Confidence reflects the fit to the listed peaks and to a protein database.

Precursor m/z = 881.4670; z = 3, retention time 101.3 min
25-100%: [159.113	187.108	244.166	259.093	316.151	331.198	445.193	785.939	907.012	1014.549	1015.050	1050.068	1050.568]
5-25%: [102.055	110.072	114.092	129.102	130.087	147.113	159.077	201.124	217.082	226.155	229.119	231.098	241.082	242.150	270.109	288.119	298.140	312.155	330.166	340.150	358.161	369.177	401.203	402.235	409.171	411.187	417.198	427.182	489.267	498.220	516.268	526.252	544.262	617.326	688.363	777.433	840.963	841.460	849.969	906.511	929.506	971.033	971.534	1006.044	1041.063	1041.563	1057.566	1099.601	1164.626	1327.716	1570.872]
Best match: SVEEVASEIQPFLRGAGAIAGASASPK
Conf.: 99%
Modifications: none | Calculated mass: 2641.3711 Da | Bond coverage: 18 of 26 | Protein match: Desmoplakin (Dsp, E9Q557) | Residues: 2012-2038 | Organism: Mus musculus | Neutral mass: 2641.379 Da
Peak labels:
ion	m/z
a2	159.113
y2	244.166
b2	187.108
y22^2 iso1	1050.568
internal EE	259.093
b4	445.193
y21^2 iso1	1015.050
y22^2	1050.068
y17^2	785.939
y3	331.198
b3	316.151
y21^2	1014.549
y19^2 iso1	907.012
internal VEE	358.161
y1	147.113
y1-18	129.102
y2-18	226.155
y19^2	906.511
internal VEE-18	340.150
internal EE-18	241.082
b4-18	427.182
y20^2 iso1	971.534
y18^2	849.969
y8	688.363
y23^2	1099.601
internal VE	229.119
y7	617.326
y5	489.267
y22-17^2	1041.563
y20^2	971.033
internal ASE	288.119
Imm-E	102.055
y18-17^2	841.460
internal EE-28	231.098
b3-18	298.140
b5-18	526.252
internal SEI-18	312.155
internal SE	217.082
y17	1570.872
internal IQ	242.150
y1-17	130.087
internal ASE-18	270.109
b5	544.262
y21-17^2	1006.044
internal VE-28	201.124
internal SEI	330.166
internal AS	159.077
internal ASEI	401.203
a4	417.198
y18-18^2	840.963
y22-18^2	1041.063
y11	929.506
a5	516.268
y4	402.235
y13	1057.566
y17-17^2	777.433

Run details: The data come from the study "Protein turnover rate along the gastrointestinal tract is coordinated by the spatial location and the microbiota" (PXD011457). The origin of the sample is Mus musculus. The digestion used trypsin. MS2 fragmentation method: HCD.